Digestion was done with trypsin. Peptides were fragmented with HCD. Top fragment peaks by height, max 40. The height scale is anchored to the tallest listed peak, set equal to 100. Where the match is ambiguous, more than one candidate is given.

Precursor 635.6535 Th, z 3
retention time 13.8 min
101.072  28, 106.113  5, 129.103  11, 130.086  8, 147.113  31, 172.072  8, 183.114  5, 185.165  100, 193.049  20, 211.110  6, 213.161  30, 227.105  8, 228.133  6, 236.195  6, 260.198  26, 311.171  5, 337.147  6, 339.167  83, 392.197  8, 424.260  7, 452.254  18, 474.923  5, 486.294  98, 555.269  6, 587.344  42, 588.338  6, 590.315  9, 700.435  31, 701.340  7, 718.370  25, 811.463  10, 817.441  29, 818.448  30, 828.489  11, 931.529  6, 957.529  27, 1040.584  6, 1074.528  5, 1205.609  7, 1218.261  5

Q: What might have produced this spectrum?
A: VIGNMGQTM[Oxidation]EQLTPELK [0.85]; else VIGNM[Oxidation]GQTMEQLTPELK [0.10]
The site of the modification is ambiguous.

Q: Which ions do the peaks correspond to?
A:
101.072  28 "Q immonium", 106.113  5 "?", 129.103  11 "y1-H2O", 130.086  8 "y1-NH3", 147.113  31 "y1", 172.072  8 "int GN", 183.114  5 "?", 185.165  100 "a2", 193.049  20 "?", 211.110  6 "?", 213.161  30 "b2", 227.105  8 "int PE", 228.133  6 "?", 236.195  6 "?", 260.198  26 "y2", 311.171  5 "?", 337.147  6 "?", 339.167  83 "?", 392.197  8 "?", 424.260  7 "?", 452.254  18 "?", 474.923  5 "?", 486.294  98 "y4", 555.269  6 "?", 587.344  42 "y5", 588.338  6 "?", 590.315  9 "?", 700.435  31 "?", 701.340  7 "?", 718.370  25 "?", 811.463  10 "y7-NH3", 817.441  29 "?", 818.448  30 "?", 828.489  11 "y7", 931.529  6 "?", 957.529  27 "y8", 1040.584  6 "?", 1074.528  5 "?", 1205.609  7 "y10", 1218.261  5 "?"

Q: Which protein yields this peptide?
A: Apolipoprotein B-100 (APOB, P04114), residues 491 to 507.

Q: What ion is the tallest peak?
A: Ion: a2. m/z: 185.165. Corresponds to the first 2 residues (VI), charge 1+, minus CO.